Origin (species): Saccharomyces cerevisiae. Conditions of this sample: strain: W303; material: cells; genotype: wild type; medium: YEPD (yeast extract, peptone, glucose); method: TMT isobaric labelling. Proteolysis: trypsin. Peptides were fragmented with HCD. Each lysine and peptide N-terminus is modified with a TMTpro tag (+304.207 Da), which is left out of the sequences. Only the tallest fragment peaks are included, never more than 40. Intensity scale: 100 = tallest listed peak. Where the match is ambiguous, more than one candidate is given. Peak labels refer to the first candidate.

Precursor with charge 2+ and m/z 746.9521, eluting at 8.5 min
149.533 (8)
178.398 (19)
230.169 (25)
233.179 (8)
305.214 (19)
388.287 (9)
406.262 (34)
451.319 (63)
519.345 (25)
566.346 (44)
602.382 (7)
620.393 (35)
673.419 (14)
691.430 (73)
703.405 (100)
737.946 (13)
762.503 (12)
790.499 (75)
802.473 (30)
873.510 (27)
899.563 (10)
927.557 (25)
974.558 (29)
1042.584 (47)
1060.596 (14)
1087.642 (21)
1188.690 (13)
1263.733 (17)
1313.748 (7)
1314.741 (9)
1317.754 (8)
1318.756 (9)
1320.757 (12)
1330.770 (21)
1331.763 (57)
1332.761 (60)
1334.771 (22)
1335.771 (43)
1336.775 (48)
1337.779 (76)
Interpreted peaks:
- 451.319: y1
- 566.346: y2
- 703.405: y3
- 802.473: y4
- 873.510: y5
- 974.558: y6
- 1087.642: y7
- 406.262: b1
- 519.345: b2
- 620.393: b3
- 691.430: b4
- 790.499: b5
- 927.557: b6
- 1042.584: b7
- 602.382: b3-H2O
- 673.419: b4-H2O
- 762.503: a5
- 899.563: a6
- 737.946: prec-H2O^2
- 305.214: tag ion
Top candidate: TLTAVHDK
How sure: very high, 99%
Modifications: only the fixed ones
Intensity explained: 59%
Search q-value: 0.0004
Precursor neutral mass: 1491.890 Da
Order not fixed by the main ion series: none